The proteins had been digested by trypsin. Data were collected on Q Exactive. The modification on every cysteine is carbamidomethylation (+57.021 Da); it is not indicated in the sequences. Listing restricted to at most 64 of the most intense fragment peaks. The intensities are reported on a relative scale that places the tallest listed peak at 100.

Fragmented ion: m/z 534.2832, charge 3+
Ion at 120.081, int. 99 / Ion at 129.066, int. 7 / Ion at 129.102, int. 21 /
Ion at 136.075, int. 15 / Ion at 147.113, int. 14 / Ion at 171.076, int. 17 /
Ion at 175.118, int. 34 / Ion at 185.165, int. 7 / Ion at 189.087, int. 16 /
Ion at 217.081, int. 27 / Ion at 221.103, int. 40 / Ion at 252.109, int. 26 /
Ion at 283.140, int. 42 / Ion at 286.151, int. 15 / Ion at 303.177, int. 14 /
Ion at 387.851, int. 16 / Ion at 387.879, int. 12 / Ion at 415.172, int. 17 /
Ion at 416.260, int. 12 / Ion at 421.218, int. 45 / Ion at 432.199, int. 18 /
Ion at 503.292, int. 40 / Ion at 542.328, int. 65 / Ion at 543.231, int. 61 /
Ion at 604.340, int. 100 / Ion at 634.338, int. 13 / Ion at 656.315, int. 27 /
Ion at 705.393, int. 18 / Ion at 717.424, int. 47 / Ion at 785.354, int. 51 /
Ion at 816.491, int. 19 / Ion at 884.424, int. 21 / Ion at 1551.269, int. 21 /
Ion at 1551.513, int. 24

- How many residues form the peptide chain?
  A total of 13 residues.

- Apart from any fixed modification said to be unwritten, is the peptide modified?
  No, none to report.

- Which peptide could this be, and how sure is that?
  HNYQLEVITSLQR
Certainty: 0.99

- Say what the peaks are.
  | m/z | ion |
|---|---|
| 604.340 | y5 |
| 543.231 | b4 |
| 785.354 | b6 |
| 717.424 | y6 |
| 503.292 | y4 |
| 175.118 | y1 |
| 656.315 | b5 |
| 252.109 | b2 |
| 884.424 | b7 |
| 816.491 | y7 |
| 415.172 | b3 |
| 171.076 | int TS-H2O |
| 189.087 | int TS |
| 136.075 | Imm-Y |
| 286.151 | y2-NH3 |
| 303.177 | y2 |
| 416.260 | y3 |